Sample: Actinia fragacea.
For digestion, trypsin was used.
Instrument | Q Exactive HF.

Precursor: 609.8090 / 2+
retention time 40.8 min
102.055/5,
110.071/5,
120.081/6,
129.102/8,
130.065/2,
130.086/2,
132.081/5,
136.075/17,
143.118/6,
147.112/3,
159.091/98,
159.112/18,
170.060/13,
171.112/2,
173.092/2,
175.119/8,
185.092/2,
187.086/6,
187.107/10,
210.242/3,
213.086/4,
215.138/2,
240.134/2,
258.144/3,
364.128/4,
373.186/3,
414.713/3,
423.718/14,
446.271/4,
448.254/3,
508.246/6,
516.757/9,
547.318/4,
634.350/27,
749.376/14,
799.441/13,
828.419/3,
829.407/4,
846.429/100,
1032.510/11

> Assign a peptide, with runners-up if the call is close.
1) SVWPDSTSAIR (confidence 99%)

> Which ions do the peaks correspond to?
175.119 -> y1 | 446.271 -> y4 | 547.318 -> y5 | 634.350 -> y6 | 749.376 -> y7 | 846.429 -> y8 | 423.718 -> y8^2 | 1032.510 -> y9 | 516.757 -> y9^2 | 187.107 -> b2 | 373.186 -> b3 | 828.419 -> y8-H2O | 829.407 -> y8-NH3 | 414.713 -> y8-H2O^2 | 508.246 -> y9-NH3^2 | 159.112 -> a2 | 185.092 -> internal PD-CO | 213.086 -> internal PD | 159.091 -> imm W